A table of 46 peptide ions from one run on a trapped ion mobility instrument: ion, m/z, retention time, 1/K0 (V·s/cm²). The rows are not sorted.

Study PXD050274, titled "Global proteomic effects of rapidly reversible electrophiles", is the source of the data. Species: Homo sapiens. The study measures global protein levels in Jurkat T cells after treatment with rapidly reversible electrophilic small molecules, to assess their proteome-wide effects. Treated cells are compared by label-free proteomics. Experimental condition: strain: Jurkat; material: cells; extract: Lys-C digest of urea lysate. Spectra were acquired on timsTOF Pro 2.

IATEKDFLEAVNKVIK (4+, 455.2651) RT 39.4 min; 1/K0 = 0.764
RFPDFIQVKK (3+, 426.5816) RT 29.2 min; 1/K0 = 0.718
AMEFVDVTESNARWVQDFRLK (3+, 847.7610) RT 41.5 min; 1/K0 = 1.039
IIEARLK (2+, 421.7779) RT 19.8 min; 1/K0 = 0.767
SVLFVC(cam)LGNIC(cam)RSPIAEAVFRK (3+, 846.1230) RT 44.4 min; 1/K0 = 1.020
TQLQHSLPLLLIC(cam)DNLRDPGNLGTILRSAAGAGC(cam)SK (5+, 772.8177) RT 46.6 min; 1/K0 = 1.019
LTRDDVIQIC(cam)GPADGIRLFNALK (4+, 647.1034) RT 42.2 min; 1/K0 = 0.916
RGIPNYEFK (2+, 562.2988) RT 24.9 min; 1/K0 = 0.880
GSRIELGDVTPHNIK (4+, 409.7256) RT 25.9 min; 1/K0 = 0.741
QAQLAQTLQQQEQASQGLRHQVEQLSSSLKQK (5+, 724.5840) RT 37.1 min; 1/K0 = 0.920
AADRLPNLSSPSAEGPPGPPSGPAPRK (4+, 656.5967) RT 26.8 min; 1/K0 = 0.914
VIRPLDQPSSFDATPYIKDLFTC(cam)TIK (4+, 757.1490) RT 45.1 min; 1/K0 = 0.963
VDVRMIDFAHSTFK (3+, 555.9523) RT 34.4 min; 1/K0 = 0.819
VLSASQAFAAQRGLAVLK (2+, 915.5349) RT 34.9 min; 1/K0 = 1.210
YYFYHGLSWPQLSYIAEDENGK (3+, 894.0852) RT 43.4 min; 1/K0 = 0.987
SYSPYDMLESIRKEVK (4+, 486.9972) RT 39.7 min; 1/K0 = 0.722
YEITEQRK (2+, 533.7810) RT 16.4 min; 1/K0 = 0.829
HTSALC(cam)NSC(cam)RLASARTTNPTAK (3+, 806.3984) RT 18.7 min; 1/K0 = 0.981
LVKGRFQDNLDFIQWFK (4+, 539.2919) RT 42.6 min; 1/K0 = 0.792
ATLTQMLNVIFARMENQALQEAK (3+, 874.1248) RT 56.4 min; 1/K0 = 1.034
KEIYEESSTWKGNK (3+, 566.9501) RT 20.0 min; 1/K0 = 0.831
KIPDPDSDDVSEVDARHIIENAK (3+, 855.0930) RT 29.5 min; 1/K0 = 1.039
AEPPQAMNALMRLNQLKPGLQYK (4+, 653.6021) RT 38.1 min; 1/K0 = 0.882
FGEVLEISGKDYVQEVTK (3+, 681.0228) RT 36.4 min; 1/K0 = 0.863
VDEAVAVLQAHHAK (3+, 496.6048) RT 23.2 min; 1/K0 = 0.772
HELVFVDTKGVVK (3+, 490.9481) RT 27.7 min; 1/K0 = 0.792
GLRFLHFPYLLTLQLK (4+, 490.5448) RT 45.7 min; 1/K0 = 0.769
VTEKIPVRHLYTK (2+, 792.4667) RT 20.3 min; 1/K0 = 1.021
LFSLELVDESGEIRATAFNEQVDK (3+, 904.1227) RT 42.9 min; 1/K0 = 0.993
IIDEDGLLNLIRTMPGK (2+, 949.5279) RT 45.6 min; 1/K0 = 1.201
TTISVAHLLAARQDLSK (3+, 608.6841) RT 32.6 min; 1/K0 = 0.882
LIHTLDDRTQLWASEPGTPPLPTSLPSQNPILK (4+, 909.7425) RT 41.1 min; 1/K0 = 1.037
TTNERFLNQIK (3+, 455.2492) RT 24.9 min; 1/K0 = 0.734
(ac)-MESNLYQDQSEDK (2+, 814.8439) RT 29.8 min; 1/K0 = 1.032
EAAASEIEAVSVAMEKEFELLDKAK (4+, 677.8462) RT 50.6 min; 1/K0 = 0.902
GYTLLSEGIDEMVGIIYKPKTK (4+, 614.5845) RT 48.6 min; 1/K0 = 0.859
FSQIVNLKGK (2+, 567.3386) RT 25.3 min; 1/K0 = 0.897
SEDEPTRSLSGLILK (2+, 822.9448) RT 33.5 min; 1/K0 = 1.051
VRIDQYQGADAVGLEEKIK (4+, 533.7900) RT 29.8 min; 1/K0 = 0.838
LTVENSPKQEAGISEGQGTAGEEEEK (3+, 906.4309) RT 22.4 min; 1/K0 = 0.968
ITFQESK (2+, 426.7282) RT 21.0 min; 1/K0 = 0.744
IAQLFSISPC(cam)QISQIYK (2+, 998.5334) RT 44.7 min; 1/K0 = 1.158
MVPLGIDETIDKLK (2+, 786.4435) RT 37.8 min; 1/K0 = 1.082
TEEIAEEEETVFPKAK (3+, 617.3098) RT 29.5 min; 1/K0 = 0.895
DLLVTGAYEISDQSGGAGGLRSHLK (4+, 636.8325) RT 34.6 min; 1/K0 = 0.871
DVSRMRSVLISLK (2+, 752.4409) RT 32.4 min; 1/K0 = 1.037